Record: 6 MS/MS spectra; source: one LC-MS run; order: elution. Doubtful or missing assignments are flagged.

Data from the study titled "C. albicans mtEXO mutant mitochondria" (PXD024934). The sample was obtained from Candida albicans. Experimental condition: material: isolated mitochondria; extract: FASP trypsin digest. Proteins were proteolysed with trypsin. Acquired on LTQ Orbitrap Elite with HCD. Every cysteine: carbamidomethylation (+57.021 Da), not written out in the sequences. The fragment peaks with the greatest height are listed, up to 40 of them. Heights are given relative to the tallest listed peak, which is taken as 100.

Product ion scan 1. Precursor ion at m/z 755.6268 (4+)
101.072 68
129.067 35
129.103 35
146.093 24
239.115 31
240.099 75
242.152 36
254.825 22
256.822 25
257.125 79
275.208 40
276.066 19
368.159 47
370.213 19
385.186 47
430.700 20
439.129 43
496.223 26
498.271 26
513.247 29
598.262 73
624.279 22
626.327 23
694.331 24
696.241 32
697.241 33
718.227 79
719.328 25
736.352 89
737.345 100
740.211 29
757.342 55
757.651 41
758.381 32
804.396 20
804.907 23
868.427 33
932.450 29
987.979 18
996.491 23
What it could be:
1) IQQQQQQQQQQQQQQHQLSEQDKK via the M+1 peak, 0.45
Identified fragments:
101.072 68 imm Q
129.067 35 unassigned
129.103 35 y1-H2O
146.093 24 unassigned
239.115 31 unassigned
240.099 75 unassigned
242.152 36 b2
254.825 22 unassigned
256.822 25 unassigned
257.125 79 unassigned
275.208 40 y2
276.066 19 unassigned
368.159 47 unassigned
370.213 19 b3
385.186 47 internal QQQ
430.700 20 unassigned
439.129 43 unassigned
496.223 26 unassigned
498.271 26 b4
513.247 29 internal QQQQ
598.262 73 unassigned
624.279 22 unassigned
626.327 23 b5
694.331 24 unassigned
696.241 32 unassigned
697.241 33 unassigned
718.227 79 unassigned
719.328 25 unassigned
736.352 89 unassigned
737.345 100 unassigned
740.211 29 unassigned
757.342 55 unassigned
757.651 41 unassigned
758.381 32 unassigned
804.396 20 y13-NH3 2+
804.907 23 unassigned
868.427 33 y14-NH3 2+
932.450 29 y15-NH3 2+
987.979 18 unassigned
996.491 23 y16-NH3 2+

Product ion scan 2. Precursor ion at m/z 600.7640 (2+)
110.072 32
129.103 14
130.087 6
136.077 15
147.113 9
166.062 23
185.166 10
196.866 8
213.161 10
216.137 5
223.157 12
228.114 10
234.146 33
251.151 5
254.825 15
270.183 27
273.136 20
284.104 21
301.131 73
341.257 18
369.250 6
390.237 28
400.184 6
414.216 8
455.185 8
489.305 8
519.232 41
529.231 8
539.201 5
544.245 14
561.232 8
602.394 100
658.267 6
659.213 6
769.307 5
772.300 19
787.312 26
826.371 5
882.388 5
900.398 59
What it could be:
1) YHIEEEGSSK with a sodium ion in place of a proton (+21.982 Da) (unlocalised), 0.90
Protein match: Phosphoglycerate kinase (PGK1, P46273); Species: Candida albicans
Identified fragments:
110.072 32 imm H
129.103 14 y1-H2O
130.087 6 y1-NH3
136.077 15 imm Y
147.113 9 y1
166.062 23 unassigned
185.166 10 unassigned
196.866 8 unassigned
213.161 10 unassigned
216.137 5 y2-H2O
223.157 12 internal HI-CO
228.114 10 unassigned
234.146 33 y2
251.151 5 internal HI
254.825 15 unassigned
270.183 27 unassigned
273.136 20 a2
284.104 21 unassigned
301.131 73 b2
341.257 18 unassigned
369.250 6 unassigned
390.237 28 unassigned
400.184 6 unassigned
414.216 8 b3
455.185 8 unassigned
489.305 8 unassigned
519.232 41 y9 2+
529.231 8 y5
539.201 5 unassigned
544.245 14 unassigned
561.232 8 unassigned
602.394 100 unassigned
658.267 6 y6
659.213 6 unassigned
769.307 5 y7-H2O
772.300 19 unassigned
787.312 26 y7
826.371 5 unassigned
882.388 5 y8-H2O
900.398 59 y8

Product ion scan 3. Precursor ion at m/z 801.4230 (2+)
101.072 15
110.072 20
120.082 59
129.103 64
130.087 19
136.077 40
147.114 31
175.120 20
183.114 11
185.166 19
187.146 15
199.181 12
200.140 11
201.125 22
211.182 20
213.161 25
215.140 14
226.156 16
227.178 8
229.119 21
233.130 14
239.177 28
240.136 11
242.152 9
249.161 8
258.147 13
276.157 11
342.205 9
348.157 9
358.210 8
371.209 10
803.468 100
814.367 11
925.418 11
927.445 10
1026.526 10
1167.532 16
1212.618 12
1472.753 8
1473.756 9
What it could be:
1) KPYSVVLFDEFEK via the M+1 peak, 0.99
Protein match: Heat shock protein 78, mitochondrial (HSP78, Q96UX5); Species: Candida albicans
Identified fragments:
101.072 15 unassigned
110.072 20 unassigned
120.082 59 imm F
129.103 64 y1-H2O
130.087 19 y1-NH3
136.077 40 imm Y
147.114 31 y1
175.120 20 unassigned
183.114 11 unassigned
185.166 19 unassigned
187.146 15 unassigned
199.181 12 unassigned
200.140 11 unassigned
201.125 22 unassigned
211.182 20 unassigned
213.161 25 unassigned
215.140 14 unassigned
226.156 16 b2
227.178 8 unassigned
229.119 21 unassigned
233.130 14 unassigned
239.177 28 unassigned
240.136 11 unassigned
242.152 9 unassigned
249.161 8 unassigned
258.147 13 y2-H2O
276.157 11 y2
342.205 9 unassigned
348.157 9 internal PYS
358.210 8 unassigned
371.209 10 b3-H2O
803.468 100 unassigned
814.367 11 y6
925.418 11 unassigned
927.445 10 y7
1026.526 10 y8
1167.532 16 unassigned
1212.618 12 y10
1472.753 8 y12
1473.756 9 y12 isotope

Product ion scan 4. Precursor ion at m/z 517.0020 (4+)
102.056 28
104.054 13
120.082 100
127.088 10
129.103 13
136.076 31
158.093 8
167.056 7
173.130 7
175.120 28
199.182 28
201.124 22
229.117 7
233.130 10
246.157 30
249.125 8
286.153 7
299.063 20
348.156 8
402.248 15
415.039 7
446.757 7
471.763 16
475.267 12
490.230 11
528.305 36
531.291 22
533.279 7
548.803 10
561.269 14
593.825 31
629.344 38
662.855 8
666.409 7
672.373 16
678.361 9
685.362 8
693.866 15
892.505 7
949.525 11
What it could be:
1) FEKEFENAYDLFEVQR via the M+1 peak, 0.90
Protein match: Cytochrome c oxidase subunit 6, mitochondrial (COX6, A0A1D8PH08); Species: Candida albicans
Identified fragments:
102.056 28 imm E
104.054 13 unassigned
120.082 100 imm F
127.088 10 unassigned
129.103 13 unassigned
136.076 31 imm Y
158.093 8 y1-NH3
167.056 7 unassigned
173.130 7 unassigned
175.120 28 y1
199.182 28 unassigned
201.124 22 unassigned
229.117 7 unassigned
233.130 10 unassigned
246.157 30 unassigned
249.125 8 a2
286.153 7 y2-NH3
299.063 20 unassigned
348.156 8 unassigned
402.248 15 y3
415.039 7 unassigned
446.757 7 unassigned
471.763 16 unassigned
475.267 12 unassigned
490.230 11 unassigned
528.305 36 unassigned
531.291 22 y4
533.279 7 unassigned
548.803 10 unassigned
561.269 14 unassigned
593.825 31 unassigned
629.344 38 unassigned
662.855 8 unassigned
666.409 7 unassigned
672.373 16 unassigned
678.361 9 y5
685.362 8 unassigned
693.866 15 unassigned
892.505 7 unassigned
949.525 11 unassigned

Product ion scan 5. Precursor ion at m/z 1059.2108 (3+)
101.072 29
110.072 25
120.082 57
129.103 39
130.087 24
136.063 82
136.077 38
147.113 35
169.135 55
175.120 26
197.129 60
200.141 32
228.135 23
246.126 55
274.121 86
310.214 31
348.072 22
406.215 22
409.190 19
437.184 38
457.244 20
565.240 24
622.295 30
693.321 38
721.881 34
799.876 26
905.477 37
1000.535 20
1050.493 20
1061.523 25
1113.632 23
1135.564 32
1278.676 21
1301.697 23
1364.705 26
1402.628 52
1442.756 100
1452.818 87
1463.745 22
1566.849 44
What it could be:
1) SGASNTYDEHVLQPVLVSTSAIVLASECVK via the M+1 peak, 0.90
Protein match: T-complex protein 1 subunit delta (CAALFM_C402780WA, A0A1D8PLN3); Species: Candida albicans
Identified fragments:
101.072 29 imm Q
110.072 25 imm H
120.082 57 unassigned
129.103 39 y1-H2O
130.087 24 y1-NH3
136.063 82 unassigned
136.077 38 imm Y
147.113 35 y1
169.135 55 unassigned
175.120 26 unassigned
197.129 60 unassigned
200.141 32 unassigned
228.135 23 unassigned
246.126 55 unassigned
274.121 86 unassigned
310.214 31 internal PVL
348.072 22 unassigned
406.215 22 y3
409.190 19 unassigned
437.184 38 unassigned
457.244 20 unassigned
565.240 24 unassigned
622.295 30 y5
693.321 38 y6
721.881 34 unassigned
799.876 26 b15 2+
905.477 37 y8
1000.535 20 y9-H2O
1050.493 20 unassigned
1061.523 25 unassigned
1113.632 23 unassigned
1135.564 32 b22 2+
1278.676 21 unassigned
1301.697 23 unassigned
1364.705 26 y13
1402.628 52 b13
1442.756 100 unassigned
1452.818 87 unassigned
1463.745 22 unassigned
1566.849 44 unassigned

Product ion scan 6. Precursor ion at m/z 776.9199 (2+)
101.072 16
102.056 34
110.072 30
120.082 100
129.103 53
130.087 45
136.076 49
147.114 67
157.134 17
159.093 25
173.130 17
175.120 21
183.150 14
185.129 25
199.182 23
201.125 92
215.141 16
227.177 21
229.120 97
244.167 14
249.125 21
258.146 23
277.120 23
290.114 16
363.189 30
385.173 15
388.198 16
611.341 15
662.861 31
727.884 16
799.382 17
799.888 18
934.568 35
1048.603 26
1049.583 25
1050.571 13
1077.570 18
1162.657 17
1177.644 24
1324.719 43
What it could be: no reliable match